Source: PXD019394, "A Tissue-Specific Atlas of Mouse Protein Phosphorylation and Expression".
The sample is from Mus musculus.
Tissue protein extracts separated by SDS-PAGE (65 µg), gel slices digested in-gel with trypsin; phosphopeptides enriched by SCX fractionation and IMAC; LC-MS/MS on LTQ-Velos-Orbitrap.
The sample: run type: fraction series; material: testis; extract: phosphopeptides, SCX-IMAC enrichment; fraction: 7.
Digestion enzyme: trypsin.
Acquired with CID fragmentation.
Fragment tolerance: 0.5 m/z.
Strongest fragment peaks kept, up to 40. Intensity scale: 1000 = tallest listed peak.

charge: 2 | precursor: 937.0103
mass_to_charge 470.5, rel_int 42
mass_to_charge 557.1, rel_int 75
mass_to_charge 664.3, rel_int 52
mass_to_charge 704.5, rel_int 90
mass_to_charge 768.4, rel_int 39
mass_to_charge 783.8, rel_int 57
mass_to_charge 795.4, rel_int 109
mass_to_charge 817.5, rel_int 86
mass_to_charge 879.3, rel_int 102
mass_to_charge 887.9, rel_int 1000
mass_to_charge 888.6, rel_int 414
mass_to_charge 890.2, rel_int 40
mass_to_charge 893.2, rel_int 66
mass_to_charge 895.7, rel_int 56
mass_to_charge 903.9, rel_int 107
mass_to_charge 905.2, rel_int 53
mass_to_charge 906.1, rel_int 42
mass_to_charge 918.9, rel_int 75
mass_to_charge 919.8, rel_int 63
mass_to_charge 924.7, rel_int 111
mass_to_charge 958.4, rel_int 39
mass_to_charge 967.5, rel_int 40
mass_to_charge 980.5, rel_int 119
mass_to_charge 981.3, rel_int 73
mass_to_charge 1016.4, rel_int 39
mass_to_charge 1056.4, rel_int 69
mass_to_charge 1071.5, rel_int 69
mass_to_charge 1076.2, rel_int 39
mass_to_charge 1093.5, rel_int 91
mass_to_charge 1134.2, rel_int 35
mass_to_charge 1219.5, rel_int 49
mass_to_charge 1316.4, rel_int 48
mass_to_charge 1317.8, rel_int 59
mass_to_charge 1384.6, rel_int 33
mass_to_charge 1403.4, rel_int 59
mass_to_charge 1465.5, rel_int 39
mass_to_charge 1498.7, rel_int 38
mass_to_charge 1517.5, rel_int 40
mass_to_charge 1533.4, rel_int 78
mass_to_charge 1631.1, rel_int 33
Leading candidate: IKS(ph)LEEIYLFSLPIK
Reliability: confident
Modified residues: phosphorylation on S3
Calculated monoisotopic mass: 1872.0050 Da
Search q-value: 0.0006
Taxon: Mus musculus
Order not fixed by the main ion series: I1-E6, L12-K15
Fragment matches:
mass_to_charge 470.5, rel_int 42, annotation ?
mass_to_charge 557.1, rel_int 75, annotation y5
mass_to_charge 664.3, rel_int 52, annotation ?
mass_to_charge 704.5, rel_int 90, annotation y6
mass_to_charge 768.4, rel_int 39, annotation ?
mass_to_charge 783.8, rel_int 57, annotation ?
mass_to_charge 795.4, rel_int 109, annotation b7-H3PO4
mass_to_charge 817.5, rel_int 86, annotation y7
mass_to_charge 879.3, rel_int 102, annotation ?
mass_to_charge 887.9, rel_int 1000, annotation p-H3PO4++
mass_to_charge 888.6, rel_int 414, annotation ?
mass_to_charge 890.2, rel_int 40, annotation ?
mass_to_charge 893.2, rel_int 66, annotation b7
mass_to_charge 895.7, rel_int 56, annotation ?
mass_to_charge 903.9, rel_int 107, annotation ?
mass_to_charge 905.2, rel_int 53, annotation ?
mass_to_charge 906.1, rel_int 42, annotation ?
mass_to_charge 918.9, rel_int 75, annotation ?
mass_to_charge 919.8, rel_int 63, annotation ?
mass_to_charge 924.7, rel_int 111, annotation ?
mass_to_charge 958.4, rel_int 39, annotation b8-H3PO4
mass_to_charge 967.5, rel_int 40, annotation ?
mass_to_charge 980.5, rel_int 119, annotation y8
mass_to_charge 981.3, rel_int 73, annotation ?
mass_to_charge 1016.4, rel_int 39, annotation ?
mass_to_charge 1056.4, rel_int 69, annotation b8
mass_to_charge 1071.5, rel_int 69, annotation b9-H3PO4
mass_to_charge 1076.2, rel_int 39, annotation ?
mass_to_charge 1093.5, rel_int 91, annotation y9
mass_to_charge 1134.2, rel_int 35, annotation ?
mass_to_charge 1219.5, rel_int 49, annotation ?
mass_to_charge 1316.4, rel_int 48, annotation b10
mass_to_charge 1317.8, rel_int 59, annotation ?
mass_to_charge 1384.6, rel_int 33, annotation ?
mass_to_charge 1403.4, rel_int 59, annotation b11
mass_to_charge 1465.5, rel_int 39, annotation ?
mass_to_charge 1498.7, rel_int 38, annotation b12-H2O
mass_to_charge 1517.5, rel_int 40, annotation ?
mass_to_charge 1533.4, rel_int 78, annotation ?
mass_to_charge 1631.1, rel_int 33, annotation ?